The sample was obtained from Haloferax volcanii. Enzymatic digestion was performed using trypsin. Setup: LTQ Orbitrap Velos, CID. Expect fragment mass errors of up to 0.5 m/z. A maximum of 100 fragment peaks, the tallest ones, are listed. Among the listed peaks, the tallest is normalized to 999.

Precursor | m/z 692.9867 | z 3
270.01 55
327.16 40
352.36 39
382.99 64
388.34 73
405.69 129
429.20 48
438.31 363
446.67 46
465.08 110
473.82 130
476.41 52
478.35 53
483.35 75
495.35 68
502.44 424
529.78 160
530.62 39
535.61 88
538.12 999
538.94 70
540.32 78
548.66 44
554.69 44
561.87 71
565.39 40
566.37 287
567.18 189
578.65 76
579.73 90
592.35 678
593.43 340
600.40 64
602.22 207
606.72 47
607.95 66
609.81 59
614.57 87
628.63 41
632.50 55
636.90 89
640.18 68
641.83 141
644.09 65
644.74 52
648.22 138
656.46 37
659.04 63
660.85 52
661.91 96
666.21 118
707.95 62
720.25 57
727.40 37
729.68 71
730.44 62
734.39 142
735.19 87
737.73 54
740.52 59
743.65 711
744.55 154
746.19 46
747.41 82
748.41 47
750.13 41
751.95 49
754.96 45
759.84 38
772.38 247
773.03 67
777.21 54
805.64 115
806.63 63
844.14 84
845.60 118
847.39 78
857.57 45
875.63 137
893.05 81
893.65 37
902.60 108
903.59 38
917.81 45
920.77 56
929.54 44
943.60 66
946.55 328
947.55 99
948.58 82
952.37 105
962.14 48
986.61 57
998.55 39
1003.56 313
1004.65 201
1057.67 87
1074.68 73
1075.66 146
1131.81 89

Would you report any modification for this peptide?
No modification to report.

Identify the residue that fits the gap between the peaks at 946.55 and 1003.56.
The step is 57.01; glycine (G) has residue mass 57.02 and matches it.

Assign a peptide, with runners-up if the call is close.
HHEEVDQAGPGDNVGFNVR
Est. probability: 0.99

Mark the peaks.
- y3, 388.34
- y4, 535.61
- y5, 592.35
- y7, 805.64
- y10, 1074.68
- y10^2, 538.12
- y11, 1131.81
- y11^2, 566.37
- y13^2, 666.21
- y15^2, 773.03
- b5, 632.50
- b6, 747.41
- b7, 875.63
- b7^2, 438.31
- b8, 946.55
- b8^2, 473.82
- b9, 1003.56
- b9^2, 502.44
- b11^2, 579.73
- b12^2, 636.90
- b14^2, 743.65
- b16^2, 845.60
- b18^2, 952.37
- y10-NH3, 1057.67
- y12^2 or b17^3, 602.22
- y5 isotope, 593.43
- b6 isotope, 748.41
- y7 isotope, 806.63
- b8 isotope, 947.55
- b9 isotope, 1004.65